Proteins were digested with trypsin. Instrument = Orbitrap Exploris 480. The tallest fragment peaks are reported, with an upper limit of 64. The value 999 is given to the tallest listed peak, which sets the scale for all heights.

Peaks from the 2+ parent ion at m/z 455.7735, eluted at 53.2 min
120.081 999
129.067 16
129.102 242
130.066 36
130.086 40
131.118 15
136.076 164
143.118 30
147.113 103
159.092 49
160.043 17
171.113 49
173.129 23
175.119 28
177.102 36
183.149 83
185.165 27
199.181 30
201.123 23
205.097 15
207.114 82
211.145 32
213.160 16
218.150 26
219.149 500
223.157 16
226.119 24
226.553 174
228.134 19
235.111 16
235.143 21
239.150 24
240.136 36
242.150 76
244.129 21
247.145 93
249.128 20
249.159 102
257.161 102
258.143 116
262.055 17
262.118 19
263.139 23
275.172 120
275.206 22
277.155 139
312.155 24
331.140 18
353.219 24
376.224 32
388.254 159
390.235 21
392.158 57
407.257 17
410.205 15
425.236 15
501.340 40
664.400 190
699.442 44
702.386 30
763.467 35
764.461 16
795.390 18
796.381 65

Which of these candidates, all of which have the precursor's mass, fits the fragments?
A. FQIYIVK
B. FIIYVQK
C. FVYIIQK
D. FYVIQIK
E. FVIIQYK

FVYIIQK, listed as C. Matched b and y fragment ions: 2 for A, 3 for B, 8 for C, 5 for D and 4 for E.

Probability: 0.99
Assignments: imm. F (120.081); y1-18 (129.102); y1-17 (130.086); imm. Y (136.076); y1 (147.113); a2 (219.149); int VY-28 (235.143); int IQ (242.150); b2 (247.145); int YI-28 (249.159); y2-18 (257.161); y2-17 (258.143); int VY (263.139); y2 (275.172); int YI (277.155); int VYI (376.224); y3 (388.254); int YII (390.235); b3 (410.205); y4 (501.340); y5 (664.400); y6 (763.467)